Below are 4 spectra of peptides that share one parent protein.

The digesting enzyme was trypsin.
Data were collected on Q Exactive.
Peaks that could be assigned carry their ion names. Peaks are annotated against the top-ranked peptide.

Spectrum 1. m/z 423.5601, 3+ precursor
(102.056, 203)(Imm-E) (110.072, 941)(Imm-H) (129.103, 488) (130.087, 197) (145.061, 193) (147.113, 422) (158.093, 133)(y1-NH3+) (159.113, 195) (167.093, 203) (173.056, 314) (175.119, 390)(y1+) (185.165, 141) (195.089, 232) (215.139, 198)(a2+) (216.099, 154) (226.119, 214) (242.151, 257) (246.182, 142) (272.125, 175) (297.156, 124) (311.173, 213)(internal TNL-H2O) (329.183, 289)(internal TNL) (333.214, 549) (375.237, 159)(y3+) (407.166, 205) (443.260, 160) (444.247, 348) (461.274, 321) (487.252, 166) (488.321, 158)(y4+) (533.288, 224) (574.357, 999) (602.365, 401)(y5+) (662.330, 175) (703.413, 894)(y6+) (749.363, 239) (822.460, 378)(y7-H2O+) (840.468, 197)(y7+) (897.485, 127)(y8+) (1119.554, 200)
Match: IEEGHTNLSIR - 99%
Looks chimeric with: DGVIQSVK (2+, m/z 423.24): y1+ 147.11, b2+ 173.06, y2+ 246.18, b3+ 272.13, y3+ 333.21, y4+ 461.27, y5+ 574.36

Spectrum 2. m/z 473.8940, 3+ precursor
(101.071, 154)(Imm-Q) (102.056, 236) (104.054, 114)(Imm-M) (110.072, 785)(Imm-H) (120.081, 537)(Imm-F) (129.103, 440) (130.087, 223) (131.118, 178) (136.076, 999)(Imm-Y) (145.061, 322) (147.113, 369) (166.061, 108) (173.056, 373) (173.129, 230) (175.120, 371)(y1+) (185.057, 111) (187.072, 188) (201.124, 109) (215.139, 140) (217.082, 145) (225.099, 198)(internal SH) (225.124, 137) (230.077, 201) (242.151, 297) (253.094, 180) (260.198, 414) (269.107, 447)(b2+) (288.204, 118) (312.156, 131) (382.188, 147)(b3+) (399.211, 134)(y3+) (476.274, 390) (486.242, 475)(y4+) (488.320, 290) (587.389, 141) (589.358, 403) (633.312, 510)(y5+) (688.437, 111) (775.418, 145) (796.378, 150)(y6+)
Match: MHLNQYFSHSR - 99%
Looks chimeric with: DGGELSEIK (2+, m/z 474.24): y1+ 147.11, b2+ 173.06, b3+ 230.08, y2+ 260.20, y4+ 476.27, y5+ 589.36, y7+ 775.42

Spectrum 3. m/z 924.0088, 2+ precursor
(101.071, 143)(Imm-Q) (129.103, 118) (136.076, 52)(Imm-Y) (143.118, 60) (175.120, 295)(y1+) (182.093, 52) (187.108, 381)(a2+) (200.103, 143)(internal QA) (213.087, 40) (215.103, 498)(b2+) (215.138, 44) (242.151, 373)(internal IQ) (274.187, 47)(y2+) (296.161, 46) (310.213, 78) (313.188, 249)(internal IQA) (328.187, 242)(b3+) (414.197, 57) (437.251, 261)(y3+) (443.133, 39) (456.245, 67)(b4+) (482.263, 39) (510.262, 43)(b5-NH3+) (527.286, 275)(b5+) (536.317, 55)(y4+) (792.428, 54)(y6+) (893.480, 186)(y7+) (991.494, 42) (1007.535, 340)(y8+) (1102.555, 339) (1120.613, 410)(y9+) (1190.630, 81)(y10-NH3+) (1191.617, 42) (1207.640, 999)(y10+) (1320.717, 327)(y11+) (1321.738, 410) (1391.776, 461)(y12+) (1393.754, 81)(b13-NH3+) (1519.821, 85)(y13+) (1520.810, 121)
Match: DVIQALSLNTQQVYVR - 99%

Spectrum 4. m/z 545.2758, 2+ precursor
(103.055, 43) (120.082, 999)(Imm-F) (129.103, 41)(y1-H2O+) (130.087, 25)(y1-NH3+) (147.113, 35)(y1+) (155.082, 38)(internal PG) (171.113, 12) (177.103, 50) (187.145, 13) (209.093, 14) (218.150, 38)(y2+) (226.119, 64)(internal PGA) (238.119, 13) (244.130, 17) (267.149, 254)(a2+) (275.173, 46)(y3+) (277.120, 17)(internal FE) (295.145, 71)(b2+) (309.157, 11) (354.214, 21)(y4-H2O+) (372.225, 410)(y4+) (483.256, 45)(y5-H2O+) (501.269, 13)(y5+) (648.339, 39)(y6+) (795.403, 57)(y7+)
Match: FFFFEPGAK - 99%

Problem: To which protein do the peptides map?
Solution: PilZ domain-containing protein (FUT82_13145, A0A0B7GVR4, Treponema phagedenis).

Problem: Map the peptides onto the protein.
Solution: DVIQALSLNTQQVYVR (26-41), IEEGHTNLSIR (73-83), FFFFEPGAK (84-92), MHLNQYFSHSR (255-265).

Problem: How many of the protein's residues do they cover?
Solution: 47 of 314 residues; coverage 15%.